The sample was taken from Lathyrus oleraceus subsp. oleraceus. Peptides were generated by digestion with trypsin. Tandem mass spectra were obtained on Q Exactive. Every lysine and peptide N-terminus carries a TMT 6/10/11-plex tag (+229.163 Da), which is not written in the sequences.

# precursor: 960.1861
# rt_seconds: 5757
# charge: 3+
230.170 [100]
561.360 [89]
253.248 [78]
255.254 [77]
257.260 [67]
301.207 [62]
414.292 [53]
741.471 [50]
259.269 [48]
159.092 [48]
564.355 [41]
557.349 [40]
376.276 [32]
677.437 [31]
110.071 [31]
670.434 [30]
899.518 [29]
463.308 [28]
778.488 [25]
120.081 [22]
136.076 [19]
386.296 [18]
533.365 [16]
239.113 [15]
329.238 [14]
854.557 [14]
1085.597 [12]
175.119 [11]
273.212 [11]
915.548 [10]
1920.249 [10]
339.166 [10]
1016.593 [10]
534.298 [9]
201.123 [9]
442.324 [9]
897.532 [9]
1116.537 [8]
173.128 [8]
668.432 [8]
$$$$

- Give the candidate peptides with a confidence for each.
  * ALFPPGSWYSLLDWTHTITSK 0.99

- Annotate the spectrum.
  230.170 intact tag, 561.360 b3, 301.207 b1, 414.292 b2, 159.092 imm. W, 564.355 y3, 376.276 y1, 677.437 y4, 110.071 imm. H, 899.518 b7, 463.308 y2, 778.488 y5, 120.081 imm. F, 136.076 imm. Y, 386.296 a2, 533.365 a3, 239.113 TH internal, 1085.597 b8, 273.212 a1, 915.548 y6, 339.166 PPGS internal, 1016.593 y7, 201.123 SL internal, 897.532 y6-H2O, 173.128 SL-CO internal

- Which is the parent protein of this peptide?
  NAD(P)H-dependent D-xylose reductase (XR) (KIW84_022454, A0A9D4YCJ8, Pisum sativum), residues 724 to 744.

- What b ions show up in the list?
  b1, b2, b3, b7 and b8.

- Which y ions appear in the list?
  y1, y2, y3, y4, y5, y6 and y7.